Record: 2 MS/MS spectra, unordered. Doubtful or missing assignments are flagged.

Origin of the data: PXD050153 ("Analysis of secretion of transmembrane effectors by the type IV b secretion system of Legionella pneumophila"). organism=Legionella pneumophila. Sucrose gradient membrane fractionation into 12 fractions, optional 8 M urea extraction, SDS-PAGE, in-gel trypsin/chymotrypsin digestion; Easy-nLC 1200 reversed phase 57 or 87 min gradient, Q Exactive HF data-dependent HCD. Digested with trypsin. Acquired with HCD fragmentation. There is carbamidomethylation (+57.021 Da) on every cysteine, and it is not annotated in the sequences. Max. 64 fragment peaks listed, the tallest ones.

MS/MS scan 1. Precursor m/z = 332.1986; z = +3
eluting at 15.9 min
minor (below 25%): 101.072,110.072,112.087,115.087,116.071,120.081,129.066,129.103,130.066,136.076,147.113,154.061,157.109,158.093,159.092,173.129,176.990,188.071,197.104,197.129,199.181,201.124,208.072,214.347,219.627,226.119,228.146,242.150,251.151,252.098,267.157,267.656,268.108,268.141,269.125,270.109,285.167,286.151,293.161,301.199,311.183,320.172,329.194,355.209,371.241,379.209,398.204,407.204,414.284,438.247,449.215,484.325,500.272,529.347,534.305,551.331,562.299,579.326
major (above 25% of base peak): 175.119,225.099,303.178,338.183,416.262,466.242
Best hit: SHLQLIQR
Probability correct: 0.50
Alternatives: SHLQLLQR [0.50]
Mass alone cannot separate the I and L versions.
Annotation (first sequence):
  175.119 y1 +R
  303.178 y2 +Q
  416.262 y3 +I
  529.347 y4 +L
  225.099 b2 +SH
  338.183 b3 +L
  466.242 b4 +Q
  579.326 b5 +L
  157.109 y1-18
  158.093 y1-17
  285.167 y2-18
  286.151 y2-17
  320.172 b3-18
  449.215 b4-17
  562.299 b5-17
  197.104 a2
  438.247 a4
  551.331 a5
  242.150 internal LQ
  251.151 internal HL
  379.209 internal HLQ
  101.072 imm(Q)
  110.072 imm(H)
  112.087 imm(R-17)

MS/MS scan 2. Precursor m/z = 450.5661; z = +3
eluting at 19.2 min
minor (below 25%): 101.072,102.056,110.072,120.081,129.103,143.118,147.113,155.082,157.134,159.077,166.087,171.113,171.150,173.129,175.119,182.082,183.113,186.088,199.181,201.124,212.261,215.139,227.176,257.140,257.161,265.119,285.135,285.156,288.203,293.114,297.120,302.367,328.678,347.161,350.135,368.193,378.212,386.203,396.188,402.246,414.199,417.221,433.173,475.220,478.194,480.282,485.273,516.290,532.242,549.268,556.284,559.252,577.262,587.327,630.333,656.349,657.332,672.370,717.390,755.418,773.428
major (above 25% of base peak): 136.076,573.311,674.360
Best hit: YEGAGVVTGNNLR
Probability correct: 0.50
Alternatives: YEGAGVVTGNNIR [0.50]
Mass alone cannot separate the I and L versions.
Annotation (first sequence):
  175.119 y1 +R
  288.203 y2 +L
  402.246 y3 +N
  516.290 y4 +N
  573.311 y5 +G
  674.360 y6 +T
  773.428 y7 +V
  293.114 b2 +YE
  350.135 b3 +G
  478.194 b5 +AG
  577.262 b6 +V
  556.284 y5-17
  656.349 y6-18
  657.332 y6-17
  328.678 y6-18^2
  755.418 y7-18
  378.212 y7-18^2
  559.252 b6-18
  265.119 a2
  549.268 a6
  159.077 internal TG
  173.129 internal VT-28
  183.113 internal VT-18
  186.088 internal GAG
  201.124 internal VT
  285.156 internal GAGV
  102.056 imm(E)
  136.076 imm(Y)